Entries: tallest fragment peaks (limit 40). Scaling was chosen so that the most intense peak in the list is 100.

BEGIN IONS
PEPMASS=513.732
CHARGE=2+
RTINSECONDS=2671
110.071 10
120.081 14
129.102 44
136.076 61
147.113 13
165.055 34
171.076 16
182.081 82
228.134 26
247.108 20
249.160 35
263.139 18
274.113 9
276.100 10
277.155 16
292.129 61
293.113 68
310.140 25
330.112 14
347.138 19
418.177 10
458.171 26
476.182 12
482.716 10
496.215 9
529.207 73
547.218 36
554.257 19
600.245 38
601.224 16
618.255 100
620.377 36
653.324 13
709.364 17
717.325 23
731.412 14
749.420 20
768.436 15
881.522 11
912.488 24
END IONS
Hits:
1) EAM(ox)QAAVQY: high
Chemical formula: C43H67N11O16S; Theoretical neutral mass: 1025.4488 Da; Bond coverage: 5 of 8; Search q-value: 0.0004; Observed mass: 1025.449 Da; Order not fixed by the main ion series: E1-Q4
Ions assigned: b6 = 618.26, y1 = 182.08, b5-H2O = 529.21, y2-NH3 = 293.11, Y immonium = 136.08, y2-H2O = 292.13, b6-H2O = 600.25, b5 = 547.22, internal VQ = 228.13, b4-H2O = 458.17, y2 = 310.14, b7 = 717.33, b6-CH4SO = 554.26, internal AM(ox)Q = 347.14, b6-NH3 = 601.22, b3-H2O = 330.11, b7-CH4SO = 653.32, b4 = 476.18, internal M(ox)Q = 276.10, internal AM(ox)QA = 418.18

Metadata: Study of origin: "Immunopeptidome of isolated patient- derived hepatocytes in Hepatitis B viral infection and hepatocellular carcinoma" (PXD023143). Taxon: Homo sapiens. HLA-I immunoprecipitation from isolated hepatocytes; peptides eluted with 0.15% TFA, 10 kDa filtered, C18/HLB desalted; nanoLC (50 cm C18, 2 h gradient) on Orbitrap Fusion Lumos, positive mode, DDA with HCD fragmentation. Experimental condition: extract: HLA-I bound peptides (immunoprecipitation). Enzyme: none (no digestion step). Instrument: Orbitrap Fusion Lumos, HCD.